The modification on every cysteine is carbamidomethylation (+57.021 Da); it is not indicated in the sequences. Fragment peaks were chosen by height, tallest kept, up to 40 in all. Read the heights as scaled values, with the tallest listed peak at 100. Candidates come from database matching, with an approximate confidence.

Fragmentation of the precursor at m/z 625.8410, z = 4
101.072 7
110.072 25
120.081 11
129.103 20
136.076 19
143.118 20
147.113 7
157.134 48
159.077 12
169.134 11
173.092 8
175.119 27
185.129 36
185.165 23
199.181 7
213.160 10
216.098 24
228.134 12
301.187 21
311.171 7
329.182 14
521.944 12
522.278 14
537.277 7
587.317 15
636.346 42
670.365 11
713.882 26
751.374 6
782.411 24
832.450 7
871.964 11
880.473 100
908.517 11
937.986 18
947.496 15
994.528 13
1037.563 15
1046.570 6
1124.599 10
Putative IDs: {"IATGGIIDPVHSHRVPVDVAYQR": "99%"}
PTMs: none
Molecular formula: C111H178N34O32
Calculated mass: 2499.3346 Da
Error: +0.1 ppm
Share of listed intensity explained: 75%
Bond coverage: 13 of 22
Source protein: Plectin (PLEC, Q15149)
Position in protein: 3606-3628
Labelled peaks:
101.072  Imm-Q
110.072  Imm-H
136.076  Imm-Y
157.134  a2
159.077  int. TG
173.092  int. AT
175.119  y1
185.129  b2
216.098  int. TGG
228.134  int. GGI
329.182  int. TGGI
521.944  y13(3+)
522.278  y13(3+)+i
537.277  y4
587.317  y15(3+)
636.346  y5
670.365  y11(2+)
713.882  y12(2+)
751.374  y6
782.411  y13(2+)
871.964  y15-NH3(2+)
880.473  y15(2+)
937.986  y16(2+)
947.496  y8
994.528  y17(2+)
1046.570  y9

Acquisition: The sample is from Homo sapiens. The sample: material: peripheral blood mononuclear cells; treatment: untreated control; extract: nuclear proteins; method: Q Exactive LC-MS/MS. The experiment used HCD for fragmentation.